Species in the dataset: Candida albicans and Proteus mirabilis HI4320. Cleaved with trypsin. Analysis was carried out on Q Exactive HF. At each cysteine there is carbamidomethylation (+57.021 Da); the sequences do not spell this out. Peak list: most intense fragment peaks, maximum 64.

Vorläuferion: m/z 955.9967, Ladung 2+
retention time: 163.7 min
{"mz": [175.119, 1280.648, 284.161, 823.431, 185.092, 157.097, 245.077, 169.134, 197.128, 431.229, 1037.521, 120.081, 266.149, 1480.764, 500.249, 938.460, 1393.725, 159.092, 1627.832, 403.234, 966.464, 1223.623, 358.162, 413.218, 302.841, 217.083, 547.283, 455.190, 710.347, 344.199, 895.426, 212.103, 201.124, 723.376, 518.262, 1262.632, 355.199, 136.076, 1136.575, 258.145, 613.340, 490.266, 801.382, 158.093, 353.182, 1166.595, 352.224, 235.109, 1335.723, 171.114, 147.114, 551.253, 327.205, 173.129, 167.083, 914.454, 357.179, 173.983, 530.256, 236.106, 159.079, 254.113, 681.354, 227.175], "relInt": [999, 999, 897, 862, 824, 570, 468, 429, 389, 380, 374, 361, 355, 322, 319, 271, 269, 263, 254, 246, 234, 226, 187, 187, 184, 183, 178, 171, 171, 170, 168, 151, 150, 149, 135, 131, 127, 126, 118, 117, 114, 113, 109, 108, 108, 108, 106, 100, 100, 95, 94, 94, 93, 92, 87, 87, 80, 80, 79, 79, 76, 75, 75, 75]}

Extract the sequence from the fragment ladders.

The precursor ion at m/z 955.9967 carries charge 2+, so its neutral mass is 1909.979 Da.

From the C-terminus, the y series, with water plus one proton (19.018) as its origin:
y1 175.119: +156.101 = R
y3 403.234: +228.115 = a gap (could be D + L/I, or E + V, in either order)
y4 490.266: +87.032 = S
y5 547.283: +57.017 = G
y6 710.347: +163.064 = Y
y7 823.431: +113.084 = L/I
y8 938.460: +115.029 = D
y9 1037.521: +99.061 = V
y11 1223.623: +186.102 = a gap (could be S + V, in either order)
y12 1280.648: +57.025 = G
y13 1393.725: +113.077 = L/I
y14 1480.764: +87.039 = S
y15 1627.832: +147.068 = F
Intact peptide (MH+) less the final y ion: 283.15 = a gap, not read here

b series, reading in from the N-terminus, initial value a proton (1.007):
b2 185.092: +184.085 = a gap (could be P + S, in either order)
b3 284.161: +99.069 = V
b4 431.229: +147.068 = F
b5 518.262: +87.033 = S

Result: <184.085>VFSLG<186.102>VDLYGS<228.115>R, incomplete where a mass is shown. L stands for leucine or isoleucine, which have the same mass.

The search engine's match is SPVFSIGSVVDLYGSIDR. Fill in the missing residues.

- SP: calculated 184.085, observed 184.085
- SV: calculated 186.100, observed 186.102
- ID: calculated 228.111, observed 228.115
Whole peptide: calculated 1909.979 Da, measured 1909.979.

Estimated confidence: 99%
Peak annotations:
ion	m/z
y1	175.119
y3	403.234
y4	490.266
y5	547.283
y6	710.347
y7	823.431
y8	938.460
y9	1037.521
y11	1223.623
y12	1280.648
y13	1393.725
y14	1480.764
y15	1627.832
b2	185.092
b3	284.161
b4	431.229
b5	518.262
y1-NH3	158.093
y5-NH3	530.256
y12-H2O	1262.632
b2-H2O	167.083
b3-H2O	266.149
b4-H2O	413.218
b5-H2O	500.249
b6-H2O	613.340
a2	157.097
int PV-CO	169.134
int IG	171.114
int SI-CO	173.129
int PV	197.128
int SI	201.124
int FS	235.109
int SIG	258.145
int PVF	344.199
immonium F	120.081
immonium Y	136.076